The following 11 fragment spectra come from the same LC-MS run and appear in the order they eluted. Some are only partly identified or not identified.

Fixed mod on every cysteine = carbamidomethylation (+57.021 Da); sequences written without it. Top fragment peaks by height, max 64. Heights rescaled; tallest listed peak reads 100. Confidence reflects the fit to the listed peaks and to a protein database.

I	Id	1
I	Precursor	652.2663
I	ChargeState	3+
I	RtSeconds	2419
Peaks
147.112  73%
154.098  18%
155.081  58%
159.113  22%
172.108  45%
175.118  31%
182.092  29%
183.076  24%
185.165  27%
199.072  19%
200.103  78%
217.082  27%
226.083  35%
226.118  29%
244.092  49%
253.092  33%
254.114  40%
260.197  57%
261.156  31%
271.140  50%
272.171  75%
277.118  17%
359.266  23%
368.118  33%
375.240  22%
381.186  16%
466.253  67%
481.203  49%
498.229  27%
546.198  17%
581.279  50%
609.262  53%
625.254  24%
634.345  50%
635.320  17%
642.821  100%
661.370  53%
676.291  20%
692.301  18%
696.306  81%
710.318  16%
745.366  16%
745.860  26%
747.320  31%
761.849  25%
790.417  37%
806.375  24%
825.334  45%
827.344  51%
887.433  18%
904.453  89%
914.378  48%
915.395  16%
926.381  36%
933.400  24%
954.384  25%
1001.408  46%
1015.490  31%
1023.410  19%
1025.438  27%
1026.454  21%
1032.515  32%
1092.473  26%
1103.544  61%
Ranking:
1. HDDLQTDESSMDDGHPR	confident
Formula: C76H115N25O34S
Measured neutral mass: 1953.777 Da
Order not fixed by the main ion series: H1-D2, T6-D7, G14-H15
Peak identities:
175.118 y1
272.171 y2
466.253 y4
581.279 y5
696.306 y6
827.344 y7
914.378 y8
1001.408 y9
253.092 b2
368.118 b3
481.203 b4
609.262 b5
825.334 b7
954.384 b8
692.301 b6-H2O
1023.410 b9-H2O
926.381 a8

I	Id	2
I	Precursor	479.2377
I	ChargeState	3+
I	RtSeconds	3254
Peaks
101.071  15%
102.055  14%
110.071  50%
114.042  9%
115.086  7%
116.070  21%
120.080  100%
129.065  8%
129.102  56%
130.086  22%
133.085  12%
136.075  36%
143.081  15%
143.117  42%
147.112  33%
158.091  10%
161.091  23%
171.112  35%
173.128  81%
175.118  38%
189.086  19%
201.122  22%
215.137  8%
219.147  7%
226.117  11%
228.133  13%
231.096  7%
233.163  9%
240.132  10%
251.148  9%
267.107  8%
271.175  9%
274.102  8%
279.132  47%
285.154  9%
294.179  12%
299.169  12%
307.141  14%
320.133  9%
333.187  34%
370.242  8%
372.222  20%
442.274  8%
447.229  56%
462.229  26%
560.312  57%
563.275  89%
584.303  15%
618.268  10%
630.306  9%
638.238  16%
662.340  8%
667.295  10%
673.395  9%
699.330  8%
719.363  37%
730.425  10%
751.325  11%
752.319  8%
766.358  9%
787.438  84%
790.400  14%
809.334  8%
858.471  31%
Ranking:
1. STGDITAAGVTEASR	confident
Formula: C57H98N18O25
Measured neutral mass: 1434.691 Da
Order not fixed by the main ion series: S1-T2, G3-A7, A13-S14
Peak identities:
175.118 y1
333.187 y3
462.229 y4
563.275 y5
662.340 y6
719.363 y7
790.400 y8
189.086 b2
158.091 y1-NH3
699.330 b8-H2O
161.091 a2
228.133 internal AGV
274.102 internal TGD
299.169 internal AAGV
102.055 E immonium

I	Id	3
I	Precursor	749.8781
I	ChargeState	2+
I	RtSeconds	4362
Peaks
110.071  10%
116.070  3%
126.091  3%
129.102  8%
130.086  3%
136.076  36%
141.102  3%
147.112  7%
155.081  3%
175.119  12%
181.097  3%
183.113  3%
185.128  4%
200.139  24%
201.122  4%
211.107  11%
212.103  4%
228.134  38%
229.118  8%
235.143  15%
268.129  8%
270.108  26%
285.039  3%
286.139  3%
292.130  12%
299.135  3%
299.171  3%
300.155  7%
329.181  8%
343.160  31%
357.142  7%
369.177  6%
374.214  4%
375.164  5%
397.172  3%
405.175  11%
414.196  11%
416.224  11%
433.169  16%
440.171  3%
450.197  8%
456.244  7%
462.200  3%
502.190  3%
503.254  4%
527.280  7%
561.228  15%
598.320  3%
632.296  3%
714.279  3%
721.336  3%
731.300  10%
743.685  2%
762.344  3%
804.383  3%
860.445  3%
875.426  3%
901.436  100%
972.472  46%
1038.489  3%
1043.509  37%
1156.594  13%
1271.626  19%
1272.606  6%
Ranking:
1. NLDLAAPTAEEAQR	confident
Formula: C62H103N19O24
Measured neutral mass: 1497.742 Da
Order not fixed by the main ion series: N1-L2, T8-A9, A12-Q13
Peak identities:
175.119 y1
374.214 y3
503.254 y4
632.296 y5
804.383 y7
901.436 y8
972.472 y9
1043.509 y10
1156.594 y11
1271.626 y12
228.134 b2
343.160 b3
456.244 b4
527.280 b5
598.320 b6
211.107 b2-NH3
200.139 a2
185.128 internal LA
201.122 internal LD-CO
229.118 internal LD
300.155 internal DLA

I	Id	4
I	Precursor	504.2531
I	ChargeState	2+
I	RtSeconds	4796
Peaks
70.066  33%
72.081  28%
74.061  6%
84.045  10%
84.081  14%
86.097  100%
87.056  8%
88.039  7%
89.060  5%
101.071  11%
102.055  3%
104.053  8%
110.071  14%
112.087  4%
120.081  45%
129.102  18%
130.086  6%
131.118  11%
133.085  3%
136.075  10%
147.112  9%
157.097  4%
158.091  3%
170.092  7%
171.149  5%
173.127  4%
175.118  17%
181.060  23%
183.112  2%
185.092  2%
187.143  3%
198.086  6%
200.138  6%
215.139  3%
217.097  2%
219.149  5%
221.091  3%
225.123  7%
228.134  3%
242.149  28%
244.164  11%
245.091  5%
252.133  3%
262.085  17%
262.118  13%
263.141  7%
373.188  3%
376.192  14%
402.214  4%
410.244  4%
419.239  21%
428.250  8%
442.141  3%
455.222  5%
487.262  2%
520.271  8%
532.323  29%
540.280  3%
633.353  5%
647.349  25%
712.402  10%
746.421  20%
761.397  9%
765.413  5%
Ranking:
1. NM[Oxidation]VDIPFR	confident
Formula: C44H70N12O13S
Measured neutral mass: 1006.492 Da
Order not fixed by the main ion series: N1-M2, P6-F7
Peak identities:
175.118 y1
419.239 y3
532.323 y4
647.349 y5
746.421 y6
262.085 b2
158.091 y1-NH3
402.214 y3-NH3
198.086 b2-CH4SO
87.056 a1
70.066 P immonium
72.081 V immonium
86.097 L/I immonium
88.039 D immonium
104.053 M immonium
112.087 R-NH3 immonium
120.081 F immonium

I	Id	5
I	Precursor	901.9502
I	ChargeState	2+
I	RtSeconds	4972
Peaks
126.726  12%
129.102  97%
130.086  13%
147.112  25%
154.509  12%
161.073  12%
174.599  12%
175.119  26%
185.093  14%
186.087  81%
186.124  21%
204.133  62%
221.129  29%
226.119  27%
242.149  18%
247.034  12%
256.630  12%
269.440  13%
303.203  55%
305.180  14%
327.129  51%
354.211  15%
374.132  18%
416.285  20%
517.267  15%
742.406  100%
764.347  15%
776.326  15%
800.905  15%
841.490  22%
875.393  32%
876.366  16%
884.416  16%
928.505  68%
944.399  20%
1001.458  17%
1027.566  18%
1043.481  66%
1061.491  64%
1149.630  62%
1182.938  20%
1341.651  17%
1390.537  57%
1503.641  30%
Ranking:
1. TFSDSTHVSVPNDIVGK	confident
Formula: C78H123N21O28
Measured neutral mass: 1801.886 Da
Order not fixed by the main ion series: T1-H7, P11-D13
Peak identities:
147.112 y1
204.133 y2
303.203 y3
416.285 y4
742.406 y7
841.490 y8
928.505 y9
1027.566 y10
776.326 b7
875.393 b8
1061.491 b10
129.102 y1-H2O
130.086 y1-NH3
186.124 y2-H2O
944.399 b9-H2O
1043.481 b10-H2O
221.129 a2
327.129 internal PND

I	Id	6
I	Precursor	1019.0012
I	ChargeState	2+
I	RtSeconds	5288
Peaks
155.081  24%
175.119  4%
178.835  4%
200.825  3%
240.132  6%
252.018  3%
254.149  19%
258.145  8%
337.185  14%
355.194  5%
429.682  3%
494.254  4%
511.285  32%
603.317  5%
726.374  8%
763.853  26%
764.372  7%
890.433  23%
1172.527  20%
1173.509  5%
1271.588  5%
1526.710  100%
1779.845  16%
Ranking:
1. KEPGVPASVSTMSYGELER	fairly confident
Formula: C87H141N23O31S
Measured neutral mass: 2035.988 Da
Order not fixed by the main ion series: K1-E2, G4-V5, P6-S8, S10-Y14, G15-E18
Peak identities:
175.119 y1
603.317 y5
1172.527 y10
1271.588 y11
1526.710 y14
763.853 y14²⁺
1779.845 y17
890.433 y17²⁺
258.145 b2
355.194 b3
511.285 b5
240.132 b2-H2O
337.185 b3-H2O
494.254 b5-NH3
155.081 internal PG
254.149 internal PGV

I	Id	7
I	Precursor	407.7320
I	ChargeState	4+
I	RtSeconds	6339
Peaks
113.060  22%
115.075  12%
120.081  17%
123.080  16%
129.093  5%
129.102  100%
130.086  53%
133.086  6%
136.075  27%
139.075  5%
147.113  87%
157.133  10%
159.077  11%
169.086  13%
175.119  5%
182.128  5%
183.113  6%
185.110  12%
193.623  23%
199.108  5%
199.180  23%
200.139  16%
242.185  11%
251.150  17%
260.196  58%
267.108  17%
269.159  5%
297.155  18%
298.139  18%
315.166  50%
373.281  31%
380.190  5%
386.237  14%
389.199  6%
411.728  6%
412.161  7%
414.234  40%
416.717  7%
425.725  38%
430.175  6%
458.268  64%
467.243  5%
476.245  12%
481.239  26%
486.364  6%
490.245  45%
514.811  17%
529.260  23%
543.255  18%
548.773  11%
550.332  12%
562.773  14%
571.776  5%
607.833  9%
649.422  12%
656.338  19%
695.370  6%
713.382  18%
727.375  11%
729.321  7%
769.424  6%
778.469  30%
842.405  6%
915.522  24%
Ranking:
1. KADVDAIHEYLLLK	confident
Formula: C75H122N18O22
Measured neutral mass: 1626.899 Da
Order not fixed by the main ion series: K1-A2
Peak identities:
147.113 y1
260.196 y2
373.281 y3
486.364 y4
649.422 y5
778.469 y6
915.522 y7
458.268 y7²⁺
514.811 y8²⁺
550.332 y9²⁺
200.139 b2
315.166 b3
414.234 b4
529.260 b5
713.382 b7
425.725 b8²⁺
490.245 b9²⁺
571.776 b10²⁺
129.102 y1-H2O
130.086 y1-NH3
242.185 y2-H2O
182.128 b2-H2O
183.113 b2-NH3
297.155 b3-H2O
298.139 b3-NH3
199.108 b4-NH3²⁺
695.370 b7-H2O
416.717 b8-H2O²⁺
481.239 b9-H2O²⁺
562.773 b10-H2O²⁺
386.237 a4
251.150 internal IH
267.108 internal HE
380.190 internal IHE
543.255 internal IHEY
136.075 Y immonium

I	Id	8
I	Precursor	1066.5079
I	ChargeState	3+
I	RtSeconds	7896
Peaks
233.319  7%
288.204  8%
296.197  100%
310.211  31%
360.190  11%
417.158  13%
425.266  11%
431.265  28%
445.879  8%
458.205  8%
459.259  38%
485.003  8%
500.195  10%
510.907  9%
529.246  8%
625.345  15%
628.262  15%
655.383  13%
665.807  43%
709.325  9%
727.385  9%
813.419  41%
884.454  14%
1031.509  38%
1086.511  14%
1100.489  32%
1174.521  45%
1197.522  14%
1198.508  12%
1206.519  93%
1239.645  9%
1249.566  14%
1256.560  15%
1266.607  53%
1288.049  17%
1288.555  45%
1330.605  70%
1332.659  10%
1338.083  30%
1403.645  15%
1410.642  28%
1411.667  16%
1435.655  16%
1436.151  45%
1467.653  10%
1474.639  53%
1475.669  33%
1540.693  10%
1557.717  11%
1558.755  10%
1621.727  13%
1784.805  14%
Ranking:
1. LTIPVVYPDGTEQYFGSPSDM[Oxidation]ASTAEHIR	confident
Formula: C141H213N35O48S
Measured neutral mass: 3196.502 Da
Order not fixed by the main ion series: L1-I3, P4-V6, P8-D9, G10-Q13, P18-D20, S23-T24, A25-E26, I28-R29
Peak identities:
288.204 y2
425.266 y3
625.345 y5
813.419 y7
884.454 y8
1031.509 y9
1330.605 y12
665.807 y12²⁺
709.325 y13²⁺
1474.639 y14
1621.727 y15
1784.805 y16
1100.489 y20²⁺
1206.519 y22²⁺
1288.049 y23²⁺
1435.655 y26²⁺
1266.607 y12-CH4SO
1174.521 y22-CH4SO²⁺
1197.522 y22-H2O²⁺
1403.645 y26-CH4SO²⁺
310.211 b3-H2O
1558.755 b14-H2O
296.197 internal PVV
360.190 internal VYP
459.259 internal PVVY
628.262 internal PDGTEQ
1288.555 y23²⁺ 13C
1436.151 y26²⁺ 13C

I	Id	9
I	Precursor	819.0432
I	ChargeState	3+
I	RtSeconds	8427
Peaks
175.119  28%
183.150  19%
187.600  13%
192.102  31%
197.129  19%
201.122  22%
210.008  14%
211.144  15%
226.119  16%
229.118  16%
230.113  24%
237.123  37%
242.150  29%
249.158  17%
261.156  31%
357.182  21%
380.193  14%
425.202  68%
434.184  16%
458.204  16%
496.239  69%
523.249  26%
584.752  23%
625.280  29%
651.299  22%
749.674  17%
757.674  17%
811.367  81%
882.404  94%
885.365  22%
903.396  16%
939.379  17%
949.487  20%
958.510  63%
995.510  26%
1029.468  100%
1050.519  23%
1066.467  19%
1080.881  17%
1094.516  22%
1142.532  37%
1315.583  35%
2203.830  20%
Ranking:
1. YTGDTISM[Oxidation]AQTQLFAWEAYDK	fairly confident
Formula: C110H159N25O37S
Measured neutral mass: 2454.108 Da
Order not fixed by the main ion series: Y1-I6, S7-M8, A9-L13, Y19-K21
Peak identities:
425.202 y3
496.239 y4
625.280 y5
811.367 y6
882.404 y7
1029.468 y8
651.299 b6
885.365 b8
237.123 a2
201.122 internal IS
230.113 internal QT
242.150 internal QL
458.204 internal AWEA

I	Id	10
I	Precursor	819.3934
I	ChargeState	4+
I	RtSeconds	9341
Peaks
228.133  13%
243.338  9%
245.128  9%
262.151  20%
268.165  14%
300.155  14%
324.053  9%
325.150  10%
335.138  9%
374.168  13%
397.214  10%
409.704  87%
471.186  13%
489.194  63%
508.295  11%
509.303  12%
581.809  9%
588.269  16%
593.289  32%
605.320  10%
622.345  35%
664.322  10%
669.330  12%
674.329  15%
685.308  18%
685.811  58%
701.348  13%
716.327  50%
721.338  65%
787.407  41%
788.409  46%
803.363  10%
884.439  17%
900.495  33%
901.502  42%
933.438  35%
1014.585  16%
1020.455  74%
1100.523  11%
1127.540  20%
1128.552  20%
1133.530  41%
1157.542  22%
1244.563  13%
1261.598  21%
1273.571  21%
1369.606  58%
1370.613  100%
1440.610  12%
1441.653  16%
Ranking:
1. DALPVASQWGSSLNPFEDVQISDPGATTESR	fairly confident
Formula: C141H216N38O52
Measured neutral mass: 3273.544 Da
Order not fixed by the main ion series: D1-L3, V5-V19, T27-E29, S30-R31
Peak identities:
262.151 y2
593.289 y5
664.322 y6
721.338 y7
409.704 y8²⁺
933.438 y9
1020.455 y10
1133.530 y11
1261.598 y12
300.155 b3
397.214 b4
245.128 y2-NH3
374.168 y3-NH3
1244.563 y12-NH3
268.165 internal PVA
489.194 internal PFED
588.269 internal PFEDV
669.330 internal PVASQW
716.327 internal PFEDVQ

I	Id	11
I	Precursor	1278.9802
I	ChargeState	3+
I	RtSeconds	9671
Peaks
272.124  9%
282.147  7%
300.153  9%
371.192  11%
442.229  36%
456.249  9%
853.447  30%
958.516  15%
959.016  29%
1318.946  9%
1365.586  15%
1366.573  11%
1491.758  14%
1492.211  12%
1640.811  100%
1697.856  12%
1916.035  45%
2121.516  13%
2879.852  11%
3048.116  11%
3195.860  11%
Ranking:
1. EAVAALPSDVTTQSVMGFDPLPPLDTIYSYVRPER	tentative
Measured neutral mass: 3833.919 Da
Peak identities:
853.447 y14²⁺
1916.035 y16
958.516 y16²⁺
1640.811 y29²⁺
300.153 b3
371.192 b4
442.229 b5
282.147 b3-H2O
959.016 y16²⁺ 13C

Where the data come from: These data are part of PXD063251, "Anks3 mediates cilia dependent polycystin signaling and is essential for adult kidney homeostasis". Organism of origin: Mus musculus. Experimental condition: strain: Pkd1 flox/flox; Pax8rtTA; TetOCre; material: primary kidney cell culture; extract: anti-Anks3 immunoprecipitate, 75 kDa gel band. Proteolytic enzyme: trypsin. The measurements were made on Q Exactive Plus.